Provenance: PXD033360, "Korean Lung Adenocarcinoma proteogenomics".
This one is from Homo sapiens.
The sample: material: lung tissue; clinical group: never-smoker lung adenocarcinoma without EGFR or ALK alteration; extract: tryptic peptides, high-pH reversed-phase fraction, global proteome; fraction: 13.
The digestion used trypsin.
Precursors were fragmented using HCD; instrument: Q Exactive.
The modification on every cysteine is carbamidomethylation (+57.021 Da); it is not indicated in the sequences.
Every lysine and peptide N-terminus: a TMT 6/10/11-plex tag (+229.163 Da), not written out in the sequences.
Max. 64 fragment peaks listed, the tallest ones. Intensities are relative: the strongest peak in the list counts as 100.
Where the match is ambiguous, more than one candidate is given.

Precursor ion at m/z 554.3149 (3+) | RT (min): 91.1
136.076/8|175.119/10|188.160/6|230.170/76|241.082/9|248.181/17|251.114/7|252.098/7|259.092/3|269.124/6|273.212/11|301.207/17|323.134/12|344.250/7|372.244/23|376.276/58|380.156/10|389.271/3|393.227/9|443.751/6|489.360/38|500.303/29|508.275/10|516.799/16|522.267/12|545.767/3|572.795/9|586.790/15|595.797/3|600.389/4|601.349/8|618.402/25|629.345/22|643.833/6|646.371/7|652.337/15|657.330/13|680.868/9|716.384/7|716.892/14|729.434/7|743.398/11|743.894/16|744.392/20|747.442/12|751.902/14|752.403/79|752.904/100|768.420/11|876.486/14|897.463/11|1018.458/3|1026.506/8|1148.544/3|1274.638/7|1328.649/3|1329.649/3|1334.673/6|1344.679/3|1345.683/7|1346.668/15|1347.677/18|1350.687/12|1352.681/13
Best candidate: AAQEREEELK (prob. 0.99)
PTMs: only the fixed ones
Elemental formula: C65[13C]8H123N17[15N]2O24
Share of listed intensity explained: 46%
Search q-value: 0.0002
Source protein: PALM2-AKAP2 fusion protein (PALM2AKAP2, Q9Y2D5)
Residues: 959-968
Measured neutral mass: 1659.923 Da
Stretches of unproven order: none
Fragment annotation: {"y1": 376.276, "y2": 489.360, "y3": 618.402, "y4": 747.442, "y5": 876.486, "y6++": 516.799, "y9++": 680.868, "b1": 301.207, "b2": 372.244, "b3": 500.303, "b4": 629.345, "b5++": 393.227, "b7++": 522.267, "b8++": 586.790, "y3-H2O": 600.389, "y4-H2O": 729.434, "b5-NH3": 768.420, "b6-NH3": 897.463, "b7-NH3": 1026.506, "a1": 273.212, "a2": 344.250, "a4": 601.349, "tag ion": 230.170}